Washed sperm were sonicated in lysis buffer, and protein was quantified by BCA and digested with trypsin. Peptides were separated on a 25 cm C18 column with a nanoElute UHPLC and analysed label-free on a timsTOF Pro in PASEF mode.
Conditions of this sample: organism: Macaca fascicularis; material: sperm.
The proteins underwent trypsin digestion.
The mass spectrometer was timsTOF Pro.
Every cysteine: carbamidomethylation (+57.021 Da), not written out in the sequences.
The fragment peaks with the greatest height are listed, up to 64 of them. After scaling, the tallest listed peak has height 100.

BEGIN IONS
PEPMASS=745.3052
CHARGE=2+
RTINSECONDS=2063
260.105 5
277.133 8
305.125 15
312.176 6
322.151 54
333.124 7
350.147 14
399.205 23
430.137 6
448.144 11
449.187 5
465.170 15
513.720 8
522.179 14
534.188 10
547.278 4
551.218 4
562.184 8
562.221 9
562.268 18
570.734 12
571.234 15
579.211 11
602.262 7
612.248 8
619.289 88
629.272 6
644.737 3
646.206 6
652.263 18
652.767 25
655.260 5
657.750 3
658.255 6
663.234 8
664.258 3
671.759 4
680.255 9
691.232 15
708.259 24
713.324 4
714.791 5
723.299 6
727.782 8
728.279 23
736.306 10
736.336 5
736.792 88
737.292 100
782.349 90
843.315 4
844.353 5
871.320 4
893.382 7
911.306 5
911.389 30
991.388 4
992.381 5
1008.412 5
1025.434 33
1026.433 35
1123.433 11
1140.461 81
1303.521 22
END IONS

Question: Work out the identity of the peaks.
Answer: 312.176 y2 | 322.151 a2 | 350.147 b2 | 399.205 y3 | 465.170 b3 | 522.179 internal YDNE | 551.218 a4 | 562.184 b4-NH3 | 562.221 y9-NH3 2+ | 562.268 y4 | 570.734 y9 2+ | 571.234 y9 2+ isotope | 579.211 b4 | 602.262 y5-NH3 | 619.289 y5 | 652.263 y10 2+ | 652.767 y10 2+ isotope | 658.255 b10 2+ | 691.232 b5-NH3 | 708.259 b5 | 736.306 parent-H2O 2+ | 736.792 parent-NH3 2+ | 737.292 parent-NH3 2+ isotope | 782.349 y6 | 871.320 b6 | 893.382 y7-H2O | 911.306 b7-NH3 | 911.389 y7 | 1008.412 y8-NH3 | 1025.434 y8 | 1026.433 y8 isotope | 1123.433 y9-NH3 | 1140.461 y9 | 1303.521 y10

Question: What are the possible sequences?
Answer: WYDNEYGYSHR
Probability correct: 99%

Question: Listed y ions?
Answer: y2, y3, y4, y5, y6, y7, y8, y9 and y10.

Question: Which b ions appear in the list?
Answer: b2, b3, b4, b5, b6 and b10.